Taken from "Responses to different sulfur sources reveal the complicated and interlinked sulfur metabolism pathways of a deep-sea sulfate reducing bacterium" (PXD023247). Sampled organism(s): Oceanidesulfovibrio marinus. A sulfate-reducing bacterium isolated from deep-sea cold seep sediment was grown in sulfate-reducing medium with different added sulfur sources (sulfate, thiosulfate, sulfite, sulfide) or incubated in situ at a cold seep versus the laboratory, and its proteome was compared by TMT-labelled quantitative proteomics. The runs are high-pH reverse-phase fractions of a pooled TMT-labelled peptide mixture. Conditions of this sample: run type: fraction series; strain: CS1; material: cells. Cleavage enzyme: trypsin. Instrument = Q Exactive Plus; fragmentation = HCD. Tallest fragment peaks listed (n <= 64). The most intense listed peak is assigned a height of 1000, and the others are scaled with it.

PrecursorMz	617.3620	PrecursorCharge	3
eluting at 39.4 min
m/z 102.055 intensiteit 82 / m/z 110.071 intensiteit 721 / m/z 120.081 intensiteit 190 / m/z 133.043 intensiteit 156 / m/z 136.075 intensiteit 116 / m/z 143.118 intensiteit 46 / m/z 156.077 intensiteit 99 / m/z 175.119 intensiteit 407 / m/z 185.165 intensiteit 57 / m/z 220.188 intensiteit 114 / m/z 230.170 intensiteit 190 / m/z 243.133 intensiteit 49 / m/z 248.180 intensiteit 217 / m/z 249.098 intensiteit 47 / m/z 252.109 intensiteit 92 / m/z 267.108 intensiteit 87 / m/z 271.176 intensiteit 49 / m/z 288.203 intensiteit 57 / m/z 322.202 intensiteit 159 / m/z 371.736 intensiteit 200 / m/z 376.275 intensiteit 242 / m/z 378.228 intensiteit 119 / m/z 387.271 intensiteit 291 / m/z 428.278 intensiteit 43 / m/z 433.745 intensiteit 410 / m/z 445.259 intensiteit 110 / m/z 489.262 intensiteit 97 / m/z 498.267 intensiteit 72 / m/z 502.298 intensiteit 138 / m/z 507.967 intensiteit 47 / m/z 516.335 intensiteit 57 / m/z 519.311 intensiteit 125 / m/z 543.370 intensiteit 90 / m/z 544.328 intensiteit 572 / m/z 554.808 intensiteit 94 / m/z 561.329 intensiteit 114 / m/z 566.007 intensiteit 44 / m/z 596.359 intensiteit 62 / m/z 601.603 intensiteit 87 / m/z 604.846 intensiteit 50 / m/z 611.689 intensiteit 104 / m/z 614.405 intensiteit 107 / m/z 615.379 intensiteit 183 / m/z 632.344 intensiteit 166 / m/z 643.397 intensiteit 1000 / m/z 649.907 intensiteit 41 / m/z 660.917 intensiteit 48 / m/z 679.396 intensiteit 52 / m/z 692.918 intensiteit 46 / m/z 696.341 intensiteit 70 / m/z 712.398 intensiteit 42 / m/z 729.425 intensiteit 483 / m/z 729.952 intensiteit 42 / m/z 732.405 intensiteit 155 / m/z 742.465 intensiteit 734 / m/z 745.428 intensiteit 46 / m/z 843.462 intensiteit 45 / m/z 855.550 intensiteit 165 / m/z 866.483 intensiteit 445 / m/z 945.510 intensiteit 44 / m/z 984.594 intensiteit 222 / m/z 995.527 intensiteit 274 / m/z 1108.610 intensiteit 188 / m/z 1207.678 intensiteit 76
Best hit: [TMT6plex]-GASVVVIEHNIDVIR (firm, 99%)
PTMs: a TMT 6/10/11-plex tag on the N-terminus; Monoisotopic mass: 1849.0624 Da; Mass error: +0.9 ppm; Matched intensity: 72%; Bond coverage: 12 of 14; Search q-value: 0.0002; Precursor neutral mass: 1849.064 Da; Residues the ladder does not order: G1-S3
Ions assigned: 102.055 (E immonium), 110.071 (H immonium), 175.119 (y(1)+), 230.170 (tag ion), 243.133 (int. IE), 249.098 (int. EH-H2O), 252.109 (int. HN), 267.108 (int. EH), 271.176 (y(2)-NH3+), 288.203 (y(2)+), 387.271 (y(3)+), 433.745 (y(7)++), 445.259 (b(3)+), 489.262 (y(8)-H2O++), 498.267 (y(8)++), 502.298 (y(4)+), 516.335 (a(4)+), 544.328 (b(4)+), 554.808 (y(9)++), 561.329 (b(9)++), 611.689 (precursor-NH3+++), 615.379 (y(5)+), 643.397 (b(5)+), 712.398 (y(6)-NH3+), 729.425 (y(6)+), 732.405 (b(12)++), 742.465 (b(6)+), 855.550 (b(7)+), 866.483 (y(7)+), 984.594 (b(8)+), 995.527 (y(8)+), 1108.610 (y(9)+), 1207.678 (y(10)+)